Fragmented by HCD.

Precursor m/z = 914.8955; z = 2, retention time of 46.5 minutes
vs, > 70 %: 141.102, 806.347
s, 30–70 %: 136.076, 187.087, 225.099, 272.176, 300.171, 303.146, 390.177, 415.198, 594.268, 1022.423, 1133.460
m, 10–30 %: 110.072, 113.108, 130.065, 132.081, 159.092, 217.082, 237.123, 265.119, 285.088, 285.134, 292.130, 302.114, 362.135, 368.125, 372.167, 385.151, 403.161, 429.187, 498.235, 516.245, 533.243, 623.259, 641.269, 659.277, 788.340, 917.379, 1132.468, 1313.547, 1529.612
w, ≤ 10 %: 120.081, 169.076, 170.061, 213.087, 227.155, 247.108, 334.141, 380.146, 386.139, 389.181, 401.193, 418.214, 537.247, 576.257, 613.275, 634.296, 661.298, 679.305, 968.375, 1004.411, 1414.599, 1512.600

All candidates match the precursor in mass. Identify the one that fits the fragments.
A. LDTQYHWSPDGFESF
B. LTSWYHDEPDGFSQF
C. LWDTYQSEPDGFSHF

Option C. The b and y ions that match come to 0 for A, 0 for B and 13 for C.

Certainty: near certain
Assigned peaks: 303.146 (y2); 390.177 (y3); 537.247 (y4); 594.268 (y5); 806.347 (y7); 1022.423 (y9); 1313.547 (y11); 1414.599 (y12); 1529.612 (y13); 300.171 (b2); 415.198 (b3); 516.245 (b4); 679.305 (b5); 285.134 (y2-H2O); 372.167 (y3-H2O); 576.257 (y5-H2O); 788.340 (y7-H2O); 917.379 (y8-H2O); 1004.411 (y9-H2O); 1132.468 (y10-H2O); 1133.460 (y10-NH3); 1512.600 (y13-NH3); 498.235 (b4-H2O); 661.298 (b5-H2O); 272.176 (a2); 213.087 (internal PD); 217.082 (internal DT); 225.099 (internal SH); 237.123 (internal TY-CO); 247.108 (internal TY-H2O); 265.119 (internal TY); 292.130 (internal YQ); 302.114 (internal WD); 362.135 (internal DTY-H2O); 380.146 (internal DTY); 385.151 (internal WDT-H2O); 403.161 (internal WDT); 429.187 (internal GFSH); 641.269 (internal PDGFSH); 110.072 (immonium H); 120.081 (immonium F); 136.076 (immonium Y); 159.092 (immonium W)